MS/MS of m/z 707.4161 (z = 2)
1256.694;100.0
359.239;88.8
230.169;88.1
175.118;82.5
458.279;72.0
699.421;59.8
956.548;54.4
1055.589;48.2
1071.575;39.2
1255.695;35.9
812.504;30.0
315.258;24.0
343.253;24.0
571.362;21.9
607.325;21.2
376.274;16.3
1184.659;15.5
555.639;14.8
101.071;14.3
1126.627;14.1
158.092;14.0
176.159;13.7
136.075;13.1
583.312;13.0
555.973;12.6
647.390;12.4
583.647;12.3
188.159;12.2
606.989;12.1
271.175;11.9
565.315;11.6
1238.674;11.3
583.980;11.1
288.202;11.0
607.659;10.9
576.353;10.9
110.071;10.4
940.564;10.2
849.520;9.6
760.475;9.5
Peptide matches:
  (tmt)-IDIQIQDALR	99%
Theoretical neutral mass: 1412.8190 Da
Explained intensity: 64%
Cleavages seen: 9 of 9
Precursor neutral mass: 1412.818 Da
Order taken from the database: none
Peak identities: immonium Q 101.071, y1-17 158.092, y1 175.118, tag ion 230.169, y2-17 271.175, y2 288.202, a1 315.258, b1 343.253, y3 359.239, b2 458.279, b3 571.362, b4 699.421, b5 812.504, b6 940.564, y8 956.548, b7 1055.589, y9 1071.575, b8 1126.627

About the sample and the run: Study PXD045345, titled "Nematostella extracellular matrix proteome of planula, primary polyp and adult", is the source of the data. Derived from Nematostella vectensis. Sample details: material: decellularized mesoglea (extracellular matrix). Protein cleavage by trypsin. Recorded on Q Exactive.